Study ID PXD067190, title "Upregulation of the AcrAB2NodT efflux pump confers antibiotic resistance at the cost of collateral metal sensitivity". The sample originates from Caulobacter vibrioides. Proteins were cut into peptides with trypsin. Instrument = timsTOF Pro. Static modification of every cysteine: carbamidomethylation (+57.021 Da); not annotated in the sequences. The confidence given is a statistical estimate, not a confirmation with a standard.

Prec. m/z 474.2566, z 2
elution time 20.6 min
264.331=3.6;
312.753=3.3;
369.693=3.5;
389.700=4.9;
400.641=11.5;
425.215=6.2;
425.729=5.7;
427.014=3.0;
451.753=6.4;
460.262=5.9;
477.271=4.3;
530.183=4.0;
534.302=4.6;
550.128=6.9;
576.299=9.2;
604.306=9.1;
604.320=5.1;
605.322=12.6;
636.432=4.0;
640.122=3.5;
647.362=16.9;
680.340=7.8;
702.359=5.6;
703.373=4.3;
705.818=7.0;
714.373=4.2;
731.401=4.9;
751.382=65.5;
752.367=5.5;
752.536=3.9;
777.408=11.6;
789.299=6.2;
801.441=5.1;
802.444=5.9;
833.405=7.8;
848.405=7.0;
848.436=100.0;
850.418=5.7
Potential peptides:
#1 VPFRFPGGA, almost certain, 99%
Mods: none; Elemental formula: C46H66N12O10; Residues the ladder does not order: R4-F5, P6-G7, G8-A9
Ions assigned:
604.320 → y6
647.362 → b5
751.382 → y7
801.441 → b7
848.436 → y8